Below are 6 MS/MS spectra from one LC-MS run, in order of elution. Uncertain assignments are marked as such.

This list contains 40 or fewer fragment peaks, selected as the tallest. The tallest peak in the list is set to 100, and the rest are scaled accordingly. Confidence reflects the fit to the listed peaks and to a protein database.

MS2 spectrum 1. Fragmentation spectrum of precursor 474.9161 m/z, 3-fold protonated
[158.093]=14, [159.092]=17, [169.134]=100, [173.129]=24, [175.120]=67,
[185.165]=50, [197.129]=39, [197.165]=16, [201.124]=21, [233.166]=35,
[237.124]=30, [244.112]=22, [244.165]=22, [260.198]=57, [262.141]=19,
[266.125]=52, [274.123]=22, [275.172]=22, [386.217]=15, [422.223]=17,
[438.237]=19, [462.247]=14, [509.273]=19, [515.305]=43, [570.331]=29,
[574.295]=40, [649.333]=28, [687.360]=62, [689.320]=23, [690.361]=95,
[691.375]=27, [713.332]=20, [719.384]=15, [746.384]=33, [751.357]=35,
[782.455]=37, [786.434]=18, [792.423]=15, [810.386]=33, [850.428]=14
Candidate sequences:
  KIIC(cam)PPGM(ox)AYGAK via the M+1 peak (fairly confident, 95%)
Theoretical neutral mass: 1420.7207 Da
Identified fragments: [(275.172, "y3"), (438.237, "y4"), (509.273, "y5"), (713.332, "y7"), (810.386, "y8"), (515.305, "b4"), (574.295, "b10^2"), (201.124, "y2-NH3"), (649.333, "y7-CH4SO"), (746.384, "y8-CH4SO"), (169.134, "b3-H2O^2")]

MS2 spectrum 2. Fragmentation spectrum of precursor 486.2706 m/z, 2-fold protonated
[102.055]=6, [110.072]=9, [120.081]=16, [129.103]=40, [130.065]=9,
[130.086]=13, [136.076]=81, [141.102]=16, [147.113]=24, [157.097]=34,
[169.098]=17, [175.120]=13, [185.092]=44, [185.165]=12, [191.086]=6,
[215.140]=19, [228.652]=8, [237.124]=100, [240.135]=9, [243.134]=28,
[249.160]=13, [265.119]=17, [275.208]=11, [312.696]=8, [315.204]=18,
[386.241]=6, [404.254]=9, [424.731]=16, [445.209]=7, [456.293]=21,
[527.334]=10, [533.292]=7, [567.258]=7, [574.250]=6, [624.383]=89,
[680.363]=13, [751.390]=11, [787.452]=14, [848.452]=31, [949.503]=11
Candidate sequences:
  (ac)-AAYPAPIAR (leaning, 80%)
  anything else (doubtful, 20%)
Identified fragments: [(175.120, "y1"), (456.293, "y4"), (228.652, "y4^2"), (527.334, "y5"), (624.383, "y6"), (312.696, "y6^2"), (787.452, "y7"), (185.092, "b2"), (445.209, "b4"), (157.097, "a2"), (136.076, "imm. Y")]

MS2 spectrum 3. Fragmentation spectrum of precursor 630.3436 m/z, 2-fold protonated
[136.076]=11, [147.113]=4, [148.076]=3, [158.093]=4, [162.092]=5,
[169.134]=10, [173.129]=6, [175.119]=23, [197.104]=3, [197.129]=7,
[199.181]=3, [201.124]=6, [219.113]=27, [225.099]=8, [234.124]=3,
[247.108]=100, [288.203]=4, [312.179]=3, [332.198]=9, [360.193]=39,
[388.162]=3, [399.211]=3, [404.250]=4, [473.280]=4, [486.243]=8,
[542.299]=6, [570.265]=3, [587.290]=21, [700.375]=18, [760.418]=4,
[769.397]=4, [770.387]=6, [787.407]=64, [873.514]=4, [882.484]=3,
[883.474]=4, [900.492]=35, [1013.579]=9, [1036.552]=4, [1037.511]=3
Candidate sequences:
  (+26)-YGLLSLTSSHR (fairly confident, 90%)
Theoretical neutral mass: 1258.6670 Da
Identified fragments: [(175.119, "y1"), (312.179, "y2"), (399.211, "y3"), (486.243, "y4"), (587.290, "y5"), (700.375, "y6"), (787.407, "y7"), (900.492, "y8"), (1013.579, "y9"), (247.108, "b2"), (360.193, "b3"), (473.280, "b4"), (158.093, "y1-NH3"), (570.265, "y5-NH3"), (769.397, "y7-H2O"), (770.387, "y7-NH3"), (882.484, "y8-H2O"), (542.299, "b5-H2O"), (162.092, "a1"), (219.113, "a2"), (332.198, "a3"), (173.129, "internal LS-CO"), (197.104, "internal SH-CO"), (201.124, "internal LS"), (225.099, "internal SH"), (136.076, "imm. Y")]

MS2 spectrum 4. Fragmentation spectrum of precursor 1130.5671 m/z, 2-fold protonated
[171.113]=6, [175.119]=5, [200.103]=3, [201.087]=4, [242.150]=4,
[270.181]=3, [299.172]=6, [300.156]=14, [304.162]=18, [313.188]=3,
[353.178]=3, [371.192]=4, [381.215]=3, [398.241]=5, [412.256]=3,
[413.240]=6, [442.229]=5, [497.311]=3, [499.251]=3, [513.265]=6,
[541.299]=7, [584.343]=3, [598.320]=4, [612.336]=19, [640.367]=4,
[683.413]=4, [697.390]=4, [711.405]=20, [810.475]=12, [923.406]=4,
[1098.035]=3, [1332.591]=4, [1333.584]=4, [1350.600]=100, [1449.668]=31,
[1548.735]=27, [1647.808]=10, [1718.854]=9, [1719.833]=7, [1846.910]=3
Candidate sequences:
  VAEIQAVVVPC(cam)GITASSSADER via the M+1 peak (confident, 99%)
Theoretical neutral mass: 2258.1213 Da
Identified fragments: [(175.119, "y1"), (304.162, "y2"), (923.406, "y9"), (1350.600, "y13"), (1449.668, "y14"), (1548.735, "y15"), (1647.808, "y16"), (1718.854, "y17"), (1846.910, "y18"), (171.113, "b2"), (300.156, "b3"), (413.240, "b4"), (541.299, "b5"), (612.336, "b6"), (711.405, "b7"), (810.475, "b8"), (1332.591, "y13-H2O"), (1333.584, "y13-NH3"), (584.343, "a6"), (683.413, "a7"), (200.103, "internal QA"), (201.087, "internal AE"), (242.150, "internal IQ"), (270.181, "internal AVV"), (299.172, "internal QAV"), (313.188, "internal IQA"), (371.192, "internal EIQ"), (398.241, "internal QAVV"), (412.256, "internal IQAV"), (442.229, "internal AEIQ")]

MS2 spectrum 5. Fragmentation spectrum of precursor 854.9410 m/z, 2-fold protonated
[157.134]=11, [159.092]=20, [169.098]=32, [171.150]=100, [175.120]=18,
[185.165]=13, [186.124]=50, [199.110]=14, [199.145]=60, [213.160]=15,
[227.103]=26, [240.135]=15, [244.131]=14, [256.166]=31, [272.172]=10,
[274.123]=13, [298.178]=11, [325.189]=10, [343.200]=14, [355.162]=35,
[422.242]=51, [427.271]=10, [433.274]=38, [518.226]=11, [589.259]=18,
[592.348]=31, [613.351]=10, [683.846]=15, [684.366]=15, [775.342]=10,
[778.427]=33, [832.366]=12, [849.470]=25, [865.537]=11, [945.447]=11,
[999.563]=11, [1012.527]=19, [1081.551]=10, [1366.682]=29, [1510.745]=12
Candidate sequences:
  VVGSPEQYAWGIK(cam)AF (leaning, 70%)
  anything else (doubtful, 30%)
Identified fragments: [(422.242, "y3"), (592.348, "y5"), (778.427, "y6"), (849.470, "y7"), (1012.527, "y8"), (1366.682, "y11"), (683.846, "y11^2"), (1510.745, "y13"), (199.145, "b2"), (256.166, "b3"), (343.200, "b4"), (325.189, "b4-H2O"), (171.150, "a2"), (199.110, "internal PE-CO"), (227.103, "internal PE"), (244.131, "internal VGS"), (355.162, "internal PEQ"), (427.271, "internal GIK(cam)A"), (518.226, "internal PEQY"), (775.342, "internal PEQYAW"), (159.092, "imm. W")]

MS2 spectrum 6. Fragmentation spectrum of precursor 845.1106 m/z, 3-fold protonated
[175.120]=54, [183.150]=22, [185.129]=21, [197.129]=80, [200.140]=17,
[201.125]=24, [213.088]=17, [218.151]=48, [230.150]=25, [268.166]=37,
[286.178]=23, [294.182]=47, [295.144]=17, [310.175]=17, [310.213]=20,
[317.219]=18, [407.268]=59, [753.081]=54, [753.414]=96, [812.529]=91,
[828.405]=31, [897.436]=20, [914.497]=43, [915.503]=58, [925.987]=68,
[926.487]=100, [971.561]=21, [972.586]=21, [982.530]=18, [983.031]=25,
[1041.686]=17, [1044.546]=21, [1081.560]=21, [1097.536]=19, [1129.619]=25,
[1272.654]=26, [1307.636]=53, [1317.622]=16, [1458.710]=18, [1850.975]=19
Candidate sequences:
  SGMPPVIPDYDTSMTKPITALVAK via the M+1 peak (fairly confident, 90%)
Theoretical neutral mass: 2531.3015 Da
Identified fragments: [(218.151, "y2"), (317.219, "y3"), (812.529, "y8"), (1041.686, "y10"), (1850.975, "y17"), (925.987, "y17^2"), (982.530, "y18^2"), (753.081, "y21^3"), (200.140, "y2-H2O"), (201.125, "y2-NH3"), (268.166, "internal ITA-H2O"), (286.178, "internal ITA"), (294.182, "internal PPV"), (310.213, "internal PVI"), (407.268, "internal PPVI"), (753.414, "y21^3 M+1"), (926.487, "y17^2 M+1"), (983.031, "y18^2 M+1")]

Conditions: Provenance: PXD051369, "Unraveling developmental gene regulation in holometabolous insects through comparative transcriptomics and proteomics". Source organism: Bombyx mori. The digest was prepared with trypsin. Acquired on Orbitrap Exploris 480 with HCD.